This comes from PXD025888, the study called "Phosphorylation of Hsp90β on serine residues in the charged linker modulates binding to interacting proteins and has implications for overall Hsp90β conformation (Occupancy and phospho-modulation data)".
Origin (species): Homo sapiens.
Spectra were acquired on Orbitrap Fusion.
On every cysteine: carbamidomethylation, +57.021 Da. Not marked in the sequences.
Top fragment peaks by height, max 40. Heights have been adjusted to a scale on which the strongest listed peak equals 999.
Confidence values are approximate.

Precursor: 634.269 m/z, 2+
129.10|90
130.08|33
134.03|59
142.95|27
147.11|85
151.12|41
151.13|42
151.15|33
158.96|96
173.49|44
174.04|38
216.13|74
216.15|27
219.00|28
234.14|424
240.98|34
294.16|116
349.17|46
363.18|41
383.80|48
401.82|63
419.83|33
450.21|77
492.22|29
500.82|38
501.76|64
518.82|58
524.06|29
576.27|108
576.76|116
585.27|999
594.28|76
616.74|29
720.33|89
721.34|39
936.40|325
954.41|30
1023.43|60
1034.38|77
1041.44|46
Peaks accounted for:
ion	m/z
y1-H2O	129.10
y1-NH3	130.08
y1	147.11
y2-H2O	216.13
y2	234.14
b2	294.16
y3	349.17
b3-H3PO4	363.18
y4	450.21
b4-H3PO4	492.22
p-H3PO4^2+	585.27
b6-H3PO4	720.33
b6-H3PO4 isotope	721.34
b8-H3PO4	936.40
b8	1034.38
Candidates, best first:
* RHS[Phospho]EVETDSK	0.99
Modified residues: phosphorylation on S3
Share of listed intensity explained: 67%
Organism: Homo sapiens
Order not shown by the fragments: R1-H2, S3-E6